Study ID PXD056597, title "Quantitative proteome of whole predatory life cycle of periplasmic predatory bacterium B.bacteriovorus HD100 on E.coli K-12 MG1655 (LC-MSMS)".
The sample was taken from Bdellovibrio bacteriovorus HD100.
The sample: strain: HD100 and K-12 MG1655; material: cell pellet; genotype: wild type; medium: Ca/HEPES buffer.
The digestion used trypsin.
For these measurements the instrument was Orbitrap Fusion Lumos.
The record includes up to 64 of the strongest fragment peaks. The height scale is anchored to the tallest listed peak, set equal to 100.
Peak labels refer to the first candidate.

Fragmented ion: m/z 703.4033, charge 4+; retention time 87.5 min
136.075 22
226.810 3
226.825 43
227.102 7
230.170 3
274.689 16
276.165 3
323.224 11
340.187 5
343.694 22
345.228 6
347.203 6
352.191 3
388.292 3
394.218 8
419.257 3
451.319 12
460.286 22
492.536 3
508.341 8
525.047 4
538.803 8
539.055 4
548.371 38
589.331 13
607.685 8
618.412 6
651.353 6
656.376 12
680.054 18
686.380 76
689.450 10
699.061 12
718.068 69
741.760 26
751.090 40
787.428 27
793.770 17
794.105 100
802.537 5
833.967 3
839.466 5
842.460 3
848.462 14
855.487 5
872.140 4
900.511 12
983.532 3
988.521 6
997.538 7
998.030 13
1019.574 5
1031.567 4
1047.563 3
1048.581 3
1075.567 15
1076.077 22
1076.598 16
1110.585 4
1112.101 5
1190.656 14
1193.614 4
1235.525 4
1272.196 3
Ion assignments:
451.319  y1
548.371  y2
274.689  y2 2+
618.412  b3
689.450  b4
802.537  b5
1075.567  b17 2+
988.521  b15-H2O 2+
136.075  immonium Y
1076.077  b17 2+ 13C
Potential peptides: {"(+304.21)-TLVAILENYQREDGSVGIPK(+304.21)": "90%"}
PTMs: a TMTpro tag on the N-terminus and a TMTpro tag on K20
Chemical formula: C113[13C]14H210N28[15N]4O38
Error: +0.2 ppm
Explained intensity: 17%
Backbone bonds with an ion: 6 of 19
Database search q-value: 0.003
Protein match: Serine--tRNA ligase (serS, Q6MRK1)
Neutral mass: 2809.584 Da
Order taken from the database: T1-V3, L6-G17